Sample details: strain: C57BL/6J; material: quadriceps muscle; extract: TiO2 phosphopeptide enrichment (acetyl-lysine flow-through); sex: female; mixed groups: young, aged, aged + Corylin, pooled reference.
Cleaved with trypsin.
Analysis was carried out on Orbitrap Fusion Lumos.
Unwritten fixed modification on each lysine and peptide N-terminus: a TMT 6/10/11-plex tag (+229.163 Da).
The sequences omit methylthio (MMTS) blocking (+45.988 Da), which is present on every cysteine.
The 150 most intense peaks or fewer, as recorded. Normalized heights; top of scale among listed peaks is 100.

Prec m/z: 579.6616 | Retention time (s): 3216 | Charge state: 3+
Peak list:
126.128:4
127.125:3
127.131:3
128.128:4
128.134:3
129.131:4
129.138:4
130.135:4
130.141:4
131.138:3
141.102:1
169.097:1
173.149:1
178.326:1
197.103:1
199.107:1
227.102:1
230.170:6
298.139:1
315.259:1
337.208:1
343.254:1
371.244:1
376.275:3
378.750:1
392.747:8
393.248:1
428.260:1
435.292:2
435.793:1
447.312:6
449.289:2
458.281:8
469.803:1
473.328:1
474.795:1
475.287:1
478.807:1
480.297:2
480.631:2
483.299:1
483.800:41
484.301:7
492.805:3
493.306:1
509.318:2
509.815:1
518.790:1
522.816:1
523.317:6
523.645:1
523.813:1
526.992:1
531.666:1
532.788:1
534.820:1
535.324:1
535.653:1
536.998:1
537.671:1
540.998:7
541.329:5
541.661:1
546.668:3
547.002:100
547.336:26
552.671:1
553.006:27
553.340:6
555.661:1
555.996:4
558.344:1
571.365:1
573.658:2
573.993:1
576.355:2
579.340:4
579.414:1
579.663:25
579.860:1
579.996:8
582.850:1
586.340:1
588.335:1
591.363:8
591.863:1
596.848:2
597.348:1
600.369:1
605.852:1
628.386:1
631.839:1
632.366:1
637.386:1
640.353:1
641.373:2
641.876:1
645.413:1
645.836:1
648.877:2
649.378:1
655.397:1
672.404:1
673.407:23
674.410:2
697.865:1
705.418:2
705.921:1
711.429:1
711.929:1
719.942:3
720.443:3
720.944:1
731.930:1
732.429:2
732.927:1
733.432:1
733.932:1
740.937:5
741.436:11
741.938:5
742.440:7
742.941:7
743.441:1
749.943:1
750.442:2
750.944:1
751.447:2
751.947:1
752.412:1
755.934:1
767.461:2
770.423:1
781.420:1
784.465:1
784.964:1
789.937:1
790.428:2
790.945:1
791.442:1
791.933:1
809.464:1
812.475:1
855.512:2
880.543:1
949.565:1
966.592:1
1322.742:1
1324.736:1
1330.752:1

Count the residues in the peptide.
A total of 11 residues.

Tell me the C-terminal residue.
It is lysine (K).

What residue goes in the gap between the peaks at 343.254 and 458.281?
The distance between the peaks is 115.027, which fits the residue mass of aspartate (D), 115.027.

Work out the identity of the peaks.
547.002 precursor-H3PO4³⁺
483.800 b7-H3PO4²⁺
547.336 precursor-H3PO4³⁺ 13C
579.663 precursor³⁺
673.407 y4
392.747 b5²⁺
591.363 y9-H3PO4²⁺
458.281 b2
579.996 precursor³⁺ 13C
484.301 b7-H3PO4²⁺ 13C
447.312 y2
230.170 intact tag
130.141 reporter
130.135 reporter
129.138 reporter
128.128 reporter
126.128 reporter
129.131 reporter
376.275 y1
127.125 reporter
128.134 reporter
127.131 reporter
131.138 reporter
674.410 y4 13C
576.355 y3
767.461 b5-NH3
573.658 precursor-H2O³⁺
648.877 y10-H3PO4²⁺
449.289 b6²⁺
596.848 b9-H3PO4²⁺
855.512 y6-H3PO4
343.254 b1
337.208 y4²⁺
640.353 y9²⁺
591.863 y9-H3PO4²⁺ 13C
571.365 b3
315.259 a1
645.836 b9²⁺
558.344 y3-H2O
393.248 b5²⁺ 13C
628.386 b4
573.993 precursor-H2O³⁺ 13C
227.102 PE internal
966.592 b7-H3PO4
697.865 y10²⁺
631.839 y9-NH3²⁺
655.397 y4-H2O
632.366 b10-H3PO4²⁺
199.107 PE-CO internal
880.543 b6-NH3
597.348 b9-H3PO4²⁺ 13C
428.260 y6-H3PO4²⁺
649.378 y10-H3PO4²⁺ 13C
532.788 b7²⁺
298.139 PEA internal
534.820 y8-H3PO4²⁺

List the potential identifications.
IDIGRLS[+79.9663]PEAK (prob. 0.99)